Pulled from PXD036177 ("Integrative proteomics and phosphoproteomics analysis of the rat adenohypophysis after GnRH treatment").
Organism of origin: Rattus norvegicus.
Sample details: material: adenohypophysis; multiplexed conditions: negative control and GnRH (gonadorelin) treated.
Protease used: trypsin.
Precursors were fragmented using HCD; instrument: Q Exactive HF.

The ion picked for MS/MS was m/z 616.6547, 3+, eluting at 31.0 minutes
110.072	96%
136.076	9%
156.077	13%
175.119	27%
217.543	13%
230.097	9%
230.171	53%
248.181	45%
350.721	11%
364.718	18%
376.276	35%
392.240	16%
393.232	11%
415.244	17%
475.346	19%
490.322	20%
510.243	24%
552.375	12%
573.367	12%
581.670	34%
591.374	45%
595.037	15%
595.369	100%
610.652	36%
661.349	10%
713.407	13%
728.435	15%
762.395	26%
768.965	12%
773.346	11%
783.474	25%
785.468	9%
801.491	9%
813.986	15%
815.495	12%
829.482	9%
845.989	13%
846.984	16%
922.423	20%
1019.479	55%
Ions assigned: 175.119 [y1]; 661.349 [y6]; 762.395 [y7]; 922.423 [y8]; 1019.479 [y9]; 510.243 [y9²⁺]; 490.322 [b2]; 591.374 [b3]; 728.435 [b4]; 364.718 [b4²⁺]; 829.482 [b5]; 415.244 [b5²⁺]; 573.367 [b3-H2O]; 610.652 [prec-H2O³⁺]; 110.072 [imm(H)]; 230.171 [intact tag]
Rank 1: [+229.1629]-FITHTPC[+57.0215]TAC[+57.0215]AAIR (prob. 99%)
Molecular formula: C77[13C]4H131N22[15N]O22S2; Theoretical neutral mass: 1846.9385 Da; Precursor error: +2.0 ppm; Intensity explained: 50%; Observed mass: 1846.942 Da